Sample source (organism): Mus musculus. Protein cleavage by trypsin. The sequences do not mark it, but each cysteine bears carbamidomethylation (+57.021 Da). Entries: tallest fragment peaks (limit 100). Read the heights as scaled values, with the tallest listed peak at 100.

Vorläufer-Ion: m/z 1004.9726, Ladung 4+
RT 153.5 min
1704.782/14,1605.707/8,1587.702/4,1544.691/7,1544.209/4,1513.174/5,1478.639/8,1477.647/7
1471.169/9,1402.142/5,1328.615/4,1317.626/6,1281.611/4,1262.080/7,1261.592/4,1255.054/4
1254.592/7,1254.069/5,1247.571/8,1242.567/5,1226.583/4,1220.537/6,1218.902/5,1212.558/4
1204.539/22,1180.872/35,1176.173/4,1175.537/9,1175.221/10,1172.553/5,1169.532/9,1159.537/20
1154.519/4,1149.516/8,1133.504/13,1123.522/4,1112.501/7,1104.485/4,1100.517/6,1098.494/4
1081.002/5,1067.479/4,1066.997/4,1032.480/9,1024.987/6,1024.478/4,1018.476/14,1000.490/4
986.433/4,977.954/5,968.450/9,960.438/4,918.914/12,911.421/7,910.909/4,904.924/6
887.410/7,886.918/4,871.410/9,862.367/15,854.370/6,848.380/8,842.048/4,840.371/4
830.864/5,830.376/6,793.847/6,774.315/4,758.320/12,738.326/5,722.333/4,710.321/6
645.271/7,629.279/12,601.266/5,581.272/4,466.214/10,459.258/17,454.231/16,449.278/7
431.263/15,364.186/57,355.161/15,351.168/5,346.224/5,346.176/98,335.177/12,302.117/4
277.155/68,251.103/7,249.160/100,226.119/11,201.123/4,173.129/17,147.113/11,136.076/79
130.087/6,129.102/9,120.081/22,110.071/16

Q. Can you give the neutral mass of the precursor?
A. First m/z − 1.00728, then × 4: 4015.861 Da.

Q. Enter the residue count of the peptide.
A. Length: 34 residues.

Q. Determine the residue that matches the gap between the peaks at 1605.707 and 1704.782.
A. It works out to 99.075, which fits valine (V) (residue mass 99.068).

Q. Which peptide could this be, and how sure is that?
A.
* IYSIPQEVM[Oxidation]HGTGEELFDHIVQCIADFLEYMGMK [99%]

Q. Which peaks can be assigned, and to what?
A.
immonium H: 110.07
immonium F: 120.08
y1-H2O: 129.10
y1-NH3: 130.09
immonium Y: 136.08
y1: 147.11
int(SI-CO): 173.13
int(SI): 201.12
int(PQ): 226.12
a2: 249.16
int(YS): 251.10
b2: 277.16
y3: 335.18
b3-H2O: 346.18
int(PQE): 355.16
b3: 364.19
int(PQEV): 454.23
b4-H2O: 459.26
y4: 466.21
int(PQEVM[Oxidation]): 601.27
y5: 629.28
int(PQEVM[Oxidation]H): 738.33
y6: 758.32
y7-NH3: 854.37
y7: 871.41
y16++: 977.95
y8: 1018.48
b19++: 1100.52
y9: 1133.50
y30+++: 1180.87
y10: 1204.54
y32+++: 1247.57
b11-NH3: 1254.59
b22-H2O++: 1261.59
b22-NH3++: 1262.08
y11: 1317.63
y24++: 1402.14
y12: 1477.65
y12 M+1: 1478.64
y26++: 1544.21
y13-H2O: 1587.70
y13: 1605.71
y14: 1704.78

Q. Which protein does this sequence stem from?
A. Hexokinase-2 (Hk2, O08528), residues 559 to 592.

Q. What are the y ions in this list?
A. y1, y3, y4, y5, y6, y7, y8, y9, y10, y11, y12, y13, y14, y16, y24, y26, y30 and y32.

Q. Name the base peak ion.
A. m/z: 249.160 | Ion: a2 | Description: the first 2 residues (IY), charge 1+, minus CO

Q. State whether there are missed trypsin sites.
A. No missed cleavages.